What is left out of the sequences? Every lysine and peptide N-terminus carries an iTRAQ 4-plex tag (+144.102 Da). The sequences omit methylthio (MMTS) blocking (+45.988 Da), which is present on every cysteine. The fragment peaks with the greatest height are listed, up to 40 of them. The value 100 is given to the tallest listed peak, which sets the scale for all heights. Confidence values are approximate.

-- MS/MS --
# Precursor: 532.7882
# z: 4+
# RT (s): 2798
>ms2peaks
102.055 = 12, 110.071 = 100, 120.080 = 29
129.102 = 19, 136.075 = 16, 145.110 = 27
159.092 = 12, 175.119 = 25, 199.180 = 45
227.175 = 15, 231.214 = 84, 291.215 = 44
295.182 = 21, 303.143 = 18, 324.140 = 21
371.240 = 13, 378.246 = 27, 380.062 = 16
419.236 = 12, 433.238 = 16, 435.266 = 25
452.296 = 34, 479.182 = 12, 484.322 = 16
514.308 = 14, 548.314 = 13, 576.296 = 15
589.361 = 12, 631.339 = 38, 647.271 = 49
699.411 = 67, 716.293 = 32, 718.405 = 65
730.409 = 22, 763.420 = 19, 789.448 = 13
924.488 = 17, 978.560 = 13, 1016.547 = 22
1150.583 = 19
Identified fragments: 175.119 is y1 +R, 631.339 is y5, 730.409 is y6 +V, 924.488 is y8 +GH, 1150.583 is y10 +PE, 452.296 is b3 +PPL, 589.361 is b4 +H, 295.182 is b4++, 718.405 is b5 +E, 433.238 is b6++ +F, 978.560 is b7 +L, 102.055 is immonium E, 110.071 is immonium H, 120.080 is immonium F, 145.110 is intact tag
Hits:
- PPLHEFLPEGHVEDIVR, 99%
Elemental formula: C95[13C]3H150N25[15N]O27; Monoisotopic mass: 2127.1235 Da; Error: +0.1 ppm; Matched intensity: 41%; Bond coverage: 9 of 16; Precursor neutral mass: 2127.124 Da; Termini: one end was not made by the enzyme; Stretches of unproven order: P1-L3, P8-E9, G10-H11, E13-V16

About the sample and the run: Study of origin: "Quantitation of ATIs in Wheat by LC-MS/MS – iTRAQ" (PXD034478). Organisms in this study: Triticum aestivum and Triticum turgidum subsp. durum. Experimental condition: material: wholemeal flour (grain); extract: total extractable protein (50% 1-propanol, Tris-HCl, DTT), tryptic peptides; itraq mix: control cultivar (114, 116) and ATI-silenced line (115, 117). Digestion enzyme: trypsin. Instrument = Q Exactive HF.